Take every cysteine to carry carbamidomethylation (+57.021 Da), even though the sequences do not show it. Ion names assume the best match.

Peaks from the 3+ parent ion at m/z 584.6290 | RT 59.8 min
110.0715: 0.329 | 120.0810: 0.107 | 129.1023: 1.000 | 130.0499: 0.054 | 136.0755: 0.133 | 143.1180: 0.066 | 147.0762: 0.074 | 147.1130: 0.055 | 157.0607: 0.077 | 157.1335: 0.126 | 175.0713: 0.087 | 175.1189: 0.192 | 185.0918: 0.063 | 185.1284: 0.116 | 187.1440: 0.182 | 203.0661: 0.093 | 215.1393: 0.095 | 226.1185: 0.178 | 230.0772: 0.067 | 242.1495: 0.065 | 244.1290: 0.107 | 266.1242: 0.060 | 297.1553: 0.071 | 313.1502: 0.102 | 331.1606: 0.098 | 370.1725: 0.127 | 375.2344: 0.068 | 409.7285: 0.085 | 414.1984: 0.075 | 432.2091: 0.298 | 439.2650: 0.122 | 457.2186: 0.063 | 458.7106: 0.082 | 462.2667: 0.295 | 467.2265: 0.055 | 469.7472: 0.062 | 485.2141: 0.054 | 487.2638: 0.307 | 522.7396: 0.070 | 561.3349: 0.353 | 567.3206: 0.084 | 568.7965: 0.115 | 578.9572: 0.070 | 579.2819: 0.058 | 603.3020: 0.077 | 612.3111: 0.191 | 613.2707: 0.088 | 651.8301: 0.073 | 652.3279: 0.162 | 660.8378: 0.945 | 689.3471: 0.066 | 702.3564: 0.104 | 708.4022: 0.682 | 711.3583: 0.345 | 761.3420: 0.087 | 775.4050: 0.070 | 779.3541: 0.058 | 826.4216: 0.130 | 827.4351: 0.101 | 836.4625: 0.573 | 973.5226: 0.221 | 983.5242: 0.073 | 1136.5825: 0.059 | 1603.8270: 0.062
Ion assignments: 110.0715 -> Imm-H; 120.0810 -> Imm-F; 136.0755 -> Imm-Y; 175.0713 -> a2; 175.1189 -> y1; 185.0918 -> int PS; 203.0661 -> b2; 244.1290 -> int DK; 266.1242 -> int HQ; 313.1502 -> b3-H2O; 331.1606 -> b3; 375.2344 -> y3; 409.7285 -> y7-H2O++; 414.1984 -> b4-H2O; 432.2091 -> b4; 458.7106 -> b8++; 462.2667 -> y4; 485.2141 -> int PSYH; 487.2638 -> y8++; 522.7396 -> b9++; 561.3349 -> y5; 568.7965 -> y9++; 578.9572 -> p-NH3+++; 603.3020 -> y10-H2O++; 612.3111 -> y10++; 613.2707 -> int PSYHQ; 651.8301 -> y11-H2O++; 652.3279 -> y11-NH3++; 660.8378 -> y11++; 702.3564 -> y12-H2O++; 708.4022 -> y6; 711.3583 -> y12++; 761.3420 -> b7-H2O; 775.4050 -> y13++; 779.3541 -> b7; 836.4625 -> y7; 973.5226 -> y8; 1136.5825 -> y9
Best hit: SDKTPSYHQFVSSLR (99%)
Modified residues: none
Formula: C77H118N22O25
Bond coverage: 12 of 14
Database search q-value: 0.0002
Protein: Cpii coat sec24 protein (A0A0F7SHF1)
Measured neutral mass: 1750.865 Da

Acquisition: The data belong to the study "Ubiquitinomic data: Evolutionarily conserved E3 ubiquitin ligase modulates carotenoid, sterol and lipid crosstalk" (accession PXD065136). The sample was sourced from Phaffia rhodozyma. The proteins were cleaved with trypsin. Acquisition: HCD on Q Exactive HF-X.